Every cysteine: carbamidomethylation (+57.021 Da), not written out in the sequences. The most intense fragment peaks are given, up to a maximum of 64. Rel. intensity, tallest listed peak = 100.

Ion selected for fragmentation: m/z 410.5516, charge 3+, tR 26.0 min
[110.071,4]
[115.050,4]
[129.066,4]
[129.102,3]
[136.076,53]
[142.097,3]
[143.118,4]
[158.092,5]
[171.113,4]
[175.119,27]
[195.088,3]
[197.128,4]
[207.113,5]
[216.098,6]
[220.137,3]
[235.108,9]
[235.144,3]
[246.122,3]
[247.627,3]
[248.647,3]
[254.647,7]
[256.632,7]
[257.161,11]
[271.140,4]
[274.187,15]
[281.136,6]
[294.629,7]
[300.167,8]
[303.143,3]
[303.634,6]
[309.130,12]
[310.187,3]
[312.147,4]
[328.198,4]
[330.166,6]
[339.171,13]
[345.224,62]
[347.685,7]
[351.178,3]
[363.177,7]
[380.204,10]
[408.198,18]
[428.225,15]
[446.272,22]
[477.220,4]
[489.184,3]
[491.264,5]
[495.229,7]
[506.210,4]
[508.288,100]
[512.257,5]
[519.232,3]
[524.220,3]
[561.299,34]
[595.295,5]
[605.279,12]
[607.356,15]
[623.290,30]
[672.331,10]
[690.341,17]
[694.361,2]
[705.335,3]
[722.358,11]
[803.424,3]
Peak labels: y1 175.119, y2 274.187, y3 345.224, y4 508.288, y4²⁺ 254.647, y5 607.356, b2 115.050, b4 309.130, b5 408.198, b6 495.229, b7 623.290, b7²⁺ 312.147, b8 722.358, y1-NH3 158.092, y2-NH3 257.161, y3-NH3 328.198, y4-NH3 491.264, b6-H2O 477.220, b7-H2O 605.279, b7-H2O²⁺ 303.143, b7-NH3²⁺ 303.634, b8-NH3 705.335, a4 281.136, a5 380.204, a7 595.295, a8 694.361, internal AV-CO 143.118, internal AV 171.113, internal GH 195.088, internal YA-CO 207.113, internal SQ 216.098, internal YA 235.108, internal GGHV 351.178, imm H 110.071, imm Y 136.076
Proposed peptide: GGGHVSQVYAVR (very high, 99%)
Mods: none
Elemental formula: C53H84N18O16
Theoretical neutral mass: 1228.6313 Da
Mass error: +1.4 ppm
Matched intensity: 70%
Backbone bonds with an ion: 9 of 11
Source protein: 40s ribosomal protein s16 (A0A0F7SWQ1)

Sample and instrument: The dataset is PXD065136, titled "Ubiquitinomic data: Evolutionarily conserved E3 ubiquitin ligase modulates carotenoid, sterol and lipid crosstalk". The material is from Phaffia rhodozyma. The digest was prepared with trypsin. Spectra were acquired by HCD fragmentation; the instrument was Q Exactive HF-X.